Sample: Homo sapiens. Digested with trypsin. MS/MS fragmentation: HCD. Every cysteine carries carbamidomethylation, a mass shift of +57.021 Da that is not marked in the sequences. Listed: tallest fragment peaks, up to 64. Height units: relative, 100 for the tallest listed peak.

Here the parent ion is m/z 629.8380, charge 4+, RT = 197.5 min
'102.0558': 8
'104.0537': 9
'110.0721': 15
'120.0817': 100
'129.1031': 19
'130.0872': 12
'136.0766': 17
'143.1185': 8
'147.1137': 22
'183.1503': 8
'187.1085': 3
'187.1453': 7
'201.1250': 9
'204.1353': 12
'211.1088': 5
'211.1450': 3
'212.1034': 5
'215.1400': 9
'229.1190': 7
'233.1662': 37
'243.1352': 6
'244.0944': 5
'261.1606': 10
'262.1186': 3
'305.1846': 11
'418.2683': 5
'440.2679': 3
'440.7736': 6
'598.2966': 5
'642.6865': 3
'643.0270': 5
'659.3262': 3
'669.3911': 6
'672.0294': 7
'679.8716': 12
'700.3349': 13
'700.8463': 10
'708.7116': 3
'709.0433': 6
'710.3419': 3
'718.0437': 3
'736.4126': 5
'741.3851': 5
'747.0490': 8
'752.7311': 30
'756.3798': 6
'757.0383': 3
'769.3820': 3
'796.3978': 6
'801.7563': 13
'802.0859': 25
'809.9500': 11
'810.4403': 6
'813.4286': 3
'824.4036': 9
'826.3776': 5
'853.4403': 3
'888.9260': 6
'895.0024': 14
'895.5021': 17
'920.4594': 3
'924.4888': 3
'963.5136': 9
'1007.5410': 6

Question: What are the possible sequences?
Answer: LFNESHGIFLGLQRIDEELTGK 99%

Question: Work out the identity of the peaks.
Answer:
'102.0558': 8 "E immonium"
'104.0537': 9 "?"
'110.0721': 15 "H immonium"
'120.0817': 100 "F immonium"
'129.1031': 19 "y1-H2O"
'130.0872': 12 "y1-NH3"
'136.0766': 17 "?"
'143.1185': 8 "?"
'147.1137': 22 "y1"
'183.1503': 8 "?"
'187.1085': 3 "y2-NH3"
'187.1453': 7 "internal LT-CO"
'201.1250': 9 "y4-NH3²⁺"
'204.1353': 12 "y2"
'211.1088': 5 "?"
'211.1450': 3 "?"
'212.1034': 5 "?"
'215.1400': 9 "internal LT"
'229.1190': 7 "internal ID"
'233.1662': 37 "a2"
'243.1352': 6 "internal EL"
'244.0944': 5 "internal NE"
'261.1606': 10 "b2"
'262.1186': 3 "internal FN"
'305.1846': 11 "y3"
'418.2683': 5 "y4"
'440.2679': 3 "?"
'440.7736': 6 "?"
'598.2966': 5 "?"
'642.6865': 3 "y17³⁺"
'643.0270': 5 "y17³⁺ iso1"
'659.3262': 3 "y6-NH3"
'669.3911': 6 "?"
'672.0294': 7 "?"
'679.8716': 12 "y12²⁺"
'700.3349': 13 "?"
'700.8463': 10 "?"
'708.7116': 3 "?"
'709.0433': 6 "?"
'710.3419': 3 "?"
'718.0437': 3 "?"
'736.4126': 5 "y13²⁺"
'741.3851': 5 "?"
'747.0490': 8 "?"
'752.7311': 30 "y20³⁺"
'756.3798': 6 "?"
'757.0383': 3 "?"
'769.3820': 3 "?"
'796.3978': 6 "?"
'801.7563': 13 "y21³⁺"
'802.0859': 25 "y21³⁺ iso1"
'809.9500': 11 "y14²⁺"
'810.4403': 6 "?"
'813.4286': 3 "?"
'824.4036': 9 "?"
'826.3776': 5 "?"
'853.4403': 3 "?"
'888.9260': 6 "?"
'895.0024': 14 "y16²⁺"
'895.5021': 17 "y16²⁺ iso1"
'920.4594': 3 "?"
'924.4888': 3 "?"
'963.5136': 9 "?"
'1007.5410': 6 "?"

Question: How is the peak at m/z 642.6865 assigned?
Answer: The signal at m/z 642.6865 is annotated y17³⁺: the last 17 residues (HGIFLGLQRIDEELTGK), charge 3+.

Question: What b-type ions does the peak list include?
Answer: b2.

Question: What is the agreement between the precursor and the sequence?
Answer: Taking 629.8340 as the calculated m/z, the error equals +6.3 ppm.

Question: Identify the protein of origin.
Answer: Nuclear pore complex protein Nup85 (NUP85, Q9BW27), residues 71 to 92.